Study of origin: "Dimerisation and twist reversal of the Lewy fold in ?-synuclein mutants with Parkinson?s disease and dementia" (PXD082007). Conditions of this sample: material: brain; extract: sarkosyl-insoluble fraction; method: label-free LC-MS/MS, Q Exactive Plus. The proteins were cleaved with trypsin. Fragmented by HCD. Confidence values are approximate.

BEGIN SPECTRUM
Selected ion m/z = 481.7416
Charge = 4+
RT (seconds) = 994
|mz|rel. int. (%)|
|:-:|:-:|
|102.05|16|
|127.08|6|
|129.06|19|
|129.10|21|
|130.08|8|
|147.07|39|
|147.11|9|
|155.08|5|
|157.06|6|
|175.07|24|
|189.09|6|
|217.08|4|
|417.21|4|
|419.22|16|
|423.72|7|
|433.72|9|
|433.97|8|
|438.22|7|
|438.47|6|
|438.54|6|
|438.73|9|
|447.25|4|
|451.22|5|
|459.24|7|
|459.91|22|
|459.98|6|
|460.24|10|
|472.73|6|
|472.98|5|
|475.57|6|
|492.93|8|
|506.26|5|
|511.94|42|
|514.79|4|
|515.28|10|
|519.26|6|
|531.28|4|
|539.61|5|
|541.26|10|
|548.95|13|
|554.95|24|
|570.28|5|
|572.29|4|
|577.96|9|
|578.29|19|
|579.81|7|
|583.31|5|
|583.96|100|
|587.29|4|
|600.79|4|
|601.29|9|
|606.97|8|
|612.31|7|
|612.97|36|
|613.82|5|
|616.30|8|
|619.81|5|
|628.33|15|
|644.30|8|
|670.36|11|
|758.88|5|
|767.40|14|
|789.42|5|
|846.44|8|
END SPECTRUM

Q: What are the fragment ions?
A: 147.11 [y1 +K]; 789.42 [y7]; 846.44 [y8 +G]; 423.72 [y8++]; 613.82 [y11++ +RSH]; 670.36 [y12++ +L]; 447.25 [y12+++]; 492.93 [y13+++ +H]; 767.40 [y14++ +G]; 511.94 [y14+++]; 554.95 [y15+++ +E]; 583.96 [y16+++ +S]; 438.22 [y16++++]; 612.97 [y17+++ +S]; 459.98 [y17++++]; 175.07 [b2 +SS]; 130.08 [y1-NH3]; 157.06 [b2-H2O]; 147.07 [a2]; 189.09 [int(SE-CO)]; 217.08 [int(SE)]; 438.47 [y16++++ isotope]; 438.73 [y16++++ 2nd isotope]

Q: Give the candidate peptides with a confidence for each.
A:
- SSSEGHLRSHGPSRSQSK (0.99)